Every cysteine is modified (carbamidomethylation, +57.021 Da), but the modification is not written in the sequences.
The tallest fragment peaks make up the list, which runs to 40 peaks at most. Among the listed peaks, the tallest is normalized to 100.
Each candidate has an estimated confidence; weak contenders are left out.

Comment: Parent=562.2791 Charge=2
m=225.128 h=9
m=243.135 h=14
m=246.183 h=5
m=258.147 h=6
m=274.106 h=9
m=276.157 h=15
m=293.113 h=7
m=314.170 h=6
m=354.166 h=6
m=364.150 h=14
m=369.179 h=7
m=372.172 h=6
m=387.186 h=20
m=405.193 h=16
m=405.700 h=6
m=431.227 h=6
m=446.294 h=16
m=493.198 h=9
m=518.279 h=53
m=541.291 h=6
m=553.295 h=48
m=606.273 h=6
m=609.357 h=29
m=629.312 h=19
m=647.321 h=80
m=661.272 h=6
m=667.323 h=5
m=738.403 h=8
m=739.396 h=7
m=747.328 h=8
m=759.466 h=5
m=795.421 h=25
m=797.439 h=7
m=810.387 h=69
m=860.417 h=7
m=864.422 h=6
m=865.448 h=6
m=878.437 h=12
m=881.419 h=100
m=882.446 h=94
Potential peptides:
1) ELAYELEEK (0.99)
PTMs: none
Formula: C50H78N10O19
Explained intensity: 57%
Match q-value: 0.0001
Measured neutral mass: 1122.544 Da
Order taken from the database: E1-L2, E8-K9
Marked peaks:
y2: 276.157
y3: 405.193
y4: 518.279
y5: 647.321
y6: 810.387
y6^2: 405.700
y7: 881.419
b2: 243.135
b3: 314.170
b5: 606.273
y2-H2O: 258.147
y3-H2O: 387.186
y5-H2O: 629.312
b2-H2O: 225.128
YE internal: 293.113
ELE-H2O internal: 354.166
AYE internal: 364.150
ELE internal: 372.172
Likely interfering peptide: QLSGEYSLVK/2 at m/z 562.30, with y4 446.294, y5 609.357, y6 738.403, y7 795.421

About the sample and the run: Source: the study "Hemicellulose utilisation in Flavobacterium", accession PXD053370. Derived from Flavobacterium sp. F52. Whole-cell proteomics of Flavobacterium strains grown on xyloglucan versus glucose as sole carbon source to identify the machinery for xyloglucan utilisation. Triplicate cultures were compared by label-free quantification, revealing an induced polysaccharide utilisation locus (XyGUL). Recorded for this sample: material: whole cells; medium: minimal A medium with glucose. Digest: trypsin. Spectrometer: Orbitrap Fusion.